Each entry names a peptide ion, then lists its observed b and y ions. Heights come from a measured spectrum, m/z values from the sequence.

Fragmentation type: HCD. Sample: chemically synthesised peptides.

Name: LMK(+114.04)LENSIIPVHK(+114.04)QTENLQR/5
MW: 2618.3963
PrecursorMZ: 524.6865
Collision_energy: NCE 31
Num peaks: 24
175.1190 4 y1
245.1318 3 b2
303.1775 7 y2
416.2616 5 y3
456.2444 1 y10+++
465.7393 2 b7++
487.2697 7 b3
488.5953 16 y11+++
526.2900 9 y12+++
530.3045 11 y4
578.8234 1 b9++
600.3538 3 b4
634.3287 21 y9++
659.3471 4 y5
683.8629 5 y10++
729.3964 7 b5
732.3893 100 y11++
760.3948 5 y6
788.9313 24 y12++
845.4734 3 y13++
888.4534 5 y7
888.9894 1 y14++
930.4713 3 b7
1130.5913 2 y8

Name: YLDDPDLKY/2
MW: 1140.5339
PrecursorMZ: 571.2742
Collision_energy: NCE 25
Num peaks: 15
182.0812 8 y1
277.1547 40 b2
310.1761 13 y2
392.1816 9 b3
423.2602 11 y3
489.7426 3 y8++
507.2086 14 b4
538.2871 1 y4
635.3399 42 y5
719.2883 6 b6
750.3668 14 y6
832.3723 11 b7
865.3938 100 y7
960.4673 4 b8
978.4778 19 y8

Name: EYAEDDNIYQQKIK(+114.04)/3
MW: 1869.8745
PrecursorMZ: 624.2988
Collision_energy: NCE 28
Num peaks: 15
261.1557 72 y1
293.1132 18 b2
374.2398 31 y2
379.7296 9 y5++
461.2613 22 y6++
502.3347 47 y3
574.8248 6 y8++
630.3933 59 y4
689.8517 23 y10++
754.3730 20 y11++
758.4519 56 y5
789.8915 23 y12++
837.2897 17 b7
921.5153 100 y6
950.3738 19 b8

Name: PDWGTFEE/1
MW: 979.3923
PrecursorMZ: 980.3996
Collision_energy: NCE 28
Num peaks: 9
148.0604 47 y1
213.0870 61 b2
399.1663 54 b3
424.1714 20 y3
456.1878 68 b4
557.2354 100 b5
704.3038 74 b6
768.3199 53 y6
833.3464 76 b7